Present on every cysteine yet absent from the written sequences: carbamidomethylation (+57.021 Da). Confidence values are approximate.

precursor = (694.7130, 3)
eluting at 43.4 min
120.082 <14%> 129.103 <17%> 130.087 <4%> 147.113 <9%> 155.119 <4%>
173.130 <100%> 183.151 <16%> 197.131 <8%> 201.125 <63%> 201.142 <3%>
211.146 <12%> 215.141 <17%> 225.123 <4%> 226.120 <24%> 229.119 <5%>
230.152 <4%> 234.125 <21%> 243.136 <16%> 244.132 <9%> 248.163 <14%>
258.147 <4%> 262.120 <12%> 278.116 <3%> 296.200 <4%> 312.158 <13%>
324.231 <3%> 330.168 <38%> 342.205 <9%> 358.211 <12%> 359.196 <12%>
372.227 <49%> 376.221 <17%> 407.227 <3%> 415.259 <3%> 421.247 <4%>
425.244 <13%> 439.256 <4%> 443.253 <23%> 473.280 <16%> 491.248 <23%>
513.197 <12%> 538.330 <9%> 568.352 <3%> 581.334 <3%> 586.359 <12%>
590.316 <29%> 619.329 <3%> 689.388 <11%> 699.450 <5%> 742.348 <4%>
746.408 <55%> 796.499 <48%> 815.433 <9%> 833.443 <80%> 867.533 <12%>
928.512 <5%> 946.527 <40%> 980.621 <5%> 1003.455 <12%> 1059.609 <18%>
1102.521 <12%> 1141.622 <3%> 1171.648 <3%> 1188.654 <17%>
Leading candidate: [+42.0106]-SQPNPKTVELLSGVVDQTK
Match probability: 95%
Calculated monoisotopic mass: 2081.1004 Da; From protein: Electrogenic aspartate/glutamate antiporter SLC25A13, mitochondrial (SLC25A13, Q9UJS0); Protein's organism: Homo sapiens; Measured neutral mass: 2081.117 Da; Residues whose order the peaks leave open: S1-V8
Interpreted peaks: 129.103 (y1-H2O); 130.087 (y1-NH3); 147.113 (y1); 226.120 (int. SGV-H2O); 230.152 (y2-H2O); 244.132 (int. SGV); 248.163 (y2); 258.147 (int. LSG); 312.158 (int. TVE-H2O); 330.168 (int. TVE); 342.205 (int. VEL); 358.211 (y3-H2O); 359.196 (y3-NH3); 376.221 (y3); 443.253 (int. TVEL); 491.248 (y4); 590.316 (y5); 689.388 (y6); 746.408 (y7); 815.433 (y8-H2O); 833.443 (y8); 928.512 (y9-H2O); 946.527 (y9); 1059.609 (y10); 1188.654 (y11)

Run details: The sample was obtained from Homo sapiens. Ion dissociation was performed by HCD.